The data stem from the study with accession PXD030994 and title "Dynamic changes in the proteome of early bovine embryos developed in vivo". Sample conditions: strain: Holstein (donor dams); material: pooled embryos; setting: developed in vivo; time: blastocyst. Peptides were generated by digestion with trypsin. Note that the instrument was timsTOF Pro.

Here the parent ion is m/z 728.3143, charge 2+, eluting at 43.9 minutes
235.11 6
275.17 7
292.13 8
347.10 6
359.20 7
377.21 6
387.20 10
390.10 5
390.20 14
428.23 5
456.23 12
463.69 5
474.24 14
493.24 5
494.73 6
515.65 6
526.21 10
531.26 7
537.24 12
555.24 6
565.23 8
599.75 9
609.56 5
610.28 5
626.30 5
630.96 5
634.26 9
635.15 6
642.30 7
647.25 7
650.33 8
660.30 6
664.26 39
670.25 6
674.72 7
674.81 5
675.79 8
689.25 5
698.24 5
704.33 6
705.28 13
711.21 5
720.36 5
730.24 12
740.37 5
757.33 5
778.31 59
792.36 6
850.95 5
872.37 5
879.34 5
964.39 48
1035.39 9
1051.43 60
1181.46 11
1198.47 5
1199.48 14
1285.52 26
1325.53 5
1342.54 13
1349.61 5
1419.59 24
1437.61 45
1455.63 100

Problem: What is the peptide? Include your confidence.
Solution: LGSFSWNNC(cam)DAGK
Conf.: 0.99

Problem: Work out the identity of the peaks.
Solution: 235.11 = internal SF | 275.17 = y3 | 292.13 = internal GSF | 347.10 = internal C(cam)DA | 387.20 = b4-H2O | 390.20 = y4 | 474.24 = b5-H2O | 526.21 = y9^2+ | 599.75 = y10^2+ | 634.26 = y11-H2O^2+ | 647.25 = y6-NH3 | 660.30 = b6-H2O | 664.26 = y6 | 778.31 = y7 | 792.36 = b7 | 964.39 = y8 | 1051.43 = y9 | 1181.46 = b10 | 1198.47 = y10 | 1285.52 = y11 | 1325.53 = y12-NH3 | 1342.54 = y12 | 1455.63 = precursor